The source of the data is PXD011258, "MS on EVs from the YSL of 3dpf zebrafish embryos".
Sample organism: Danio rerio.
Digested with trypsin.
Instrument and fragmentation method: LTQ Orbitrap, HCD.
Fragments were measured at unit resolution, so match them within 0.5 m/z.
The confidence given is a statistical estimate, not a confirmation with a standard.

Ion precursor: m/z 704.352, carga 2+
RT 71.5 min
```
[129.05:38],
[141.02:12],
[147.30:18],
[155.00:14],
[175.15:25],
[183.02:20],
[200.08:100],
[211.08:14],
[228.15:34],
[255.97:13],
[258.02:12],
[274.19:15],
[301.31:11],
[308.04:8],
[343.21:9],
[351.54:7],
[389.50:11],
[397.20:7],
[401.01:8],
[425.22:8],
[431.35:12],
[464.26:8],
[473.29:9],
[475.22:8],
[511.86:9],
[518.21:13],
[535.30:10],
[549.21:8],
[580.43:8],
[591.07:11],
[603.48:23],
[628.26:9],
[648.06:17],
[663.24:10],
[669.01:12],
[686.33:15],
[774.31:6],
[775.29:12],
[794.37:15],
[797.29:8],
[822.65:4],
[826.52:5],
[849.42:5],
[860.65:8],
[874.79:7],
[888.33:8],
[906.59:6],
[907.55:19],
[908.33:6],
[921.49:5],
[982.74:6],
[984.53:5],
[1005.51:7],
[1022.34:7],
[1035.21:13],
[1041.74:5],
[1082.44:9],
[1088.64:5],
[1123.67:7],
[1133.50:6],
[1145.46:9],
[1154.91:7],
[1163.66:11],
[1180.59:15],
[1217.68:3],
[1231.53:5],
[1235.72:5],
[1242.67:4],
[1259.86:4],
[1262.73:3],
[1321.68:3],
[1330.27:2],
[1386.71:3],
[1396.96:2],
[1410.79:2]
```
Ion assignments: 129.05 -> y_1-18, 147.30 -> y_1, 200.08 -> a_2, 211.08 -> b_2-17, 228.15 -> b_2, 473.29 -> a_5, 511.86 -> y_8^2+, 518.21 -> y_4-17, 535.30 -> y_4, 591.07 -> y_10^2+, 663.24 -> y_5, 794.37 -> y_6, 907.55 -> y_7, 984.53 -> b_9-18, 1005.51 -> y_8-17, 1123.67 -> y_9, 1133.50 -> b_10, 1180.59 -> y_10
Hits:
1. NLGTDLMKEMQK (99%)
PTMs: none; Cleavages seen: 9 of 11; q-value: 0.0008; Species: Danio rerio; Precursor neutral mass: 1406.689 Da